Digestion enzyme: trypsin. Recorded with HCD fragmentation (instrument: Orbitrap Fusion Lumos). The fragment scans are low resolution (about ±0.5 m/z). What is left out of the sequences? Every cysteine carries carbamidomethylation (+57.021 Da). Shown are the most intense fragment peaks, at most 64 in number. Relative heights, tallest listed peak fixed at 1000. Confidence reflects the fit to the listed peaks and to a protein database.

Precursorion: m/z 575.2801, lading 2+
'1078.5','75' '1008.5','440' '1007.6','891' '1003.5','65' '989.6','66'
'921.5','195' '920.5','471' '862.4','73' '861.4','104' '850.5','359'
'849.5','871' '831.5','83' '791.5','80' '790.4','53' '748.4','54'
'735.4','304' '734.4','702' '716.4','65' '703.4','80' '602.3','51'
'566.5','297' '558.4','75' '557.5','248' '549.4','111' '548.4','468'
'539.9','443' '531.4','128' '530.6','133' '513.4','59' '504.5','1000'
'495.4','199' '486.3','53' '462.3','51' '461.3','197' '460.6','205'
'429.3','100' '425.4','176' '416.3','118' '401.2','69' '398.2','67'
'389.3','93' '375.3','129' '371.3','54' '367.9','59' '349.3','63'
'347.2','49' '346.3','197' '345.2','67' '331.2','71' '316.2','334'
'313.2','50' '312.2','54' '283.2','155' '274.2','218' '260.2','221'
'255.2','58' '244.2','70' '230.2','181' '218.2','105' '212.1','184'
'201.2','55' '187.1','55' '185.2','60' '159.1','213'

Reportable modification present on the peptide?
None.

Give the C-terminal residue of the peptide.
Lysine (K)

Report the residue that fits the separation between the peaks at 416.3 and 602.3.
Gap of 186.0 observed, consistent with residue mass 186.1 for tryptophan (W).

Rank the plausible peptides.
{"AASADWSDKAK": 0.99}

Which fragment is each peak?
159.1: imm. W | 201.2: y2-NH3 | 212.1: b3-H2O | 218.2: y2 | 230.2: b3 | 283.2: b4-H2O | 346.3: y3 | 367.9: y6++ | 398.2: b5-H2O | 416.3: b5 | 425.4: y7++ | 461.3: y4 | 462.3: y4 isotope | 495.4: y9-H2O++ | 504.5: y9++ | 539.9: y10++ | 548.4: y5 | 549.4: y5 isotope | 566.5: precursor-H2O++ | 602.3: b6 | 716.4: y6-H2O | 734.4: y6 | 735.4: y6 isotope | 831.5: y7-H2O | 849.5: y7 | 850.5: y7 isotope | 920.5: y8 | 921.5: y8 isotope | 989.6: y9-H2O | 1003.5: b10 | 1007.6: y9 | 1008.5: y9 isotope | 1078.5: y10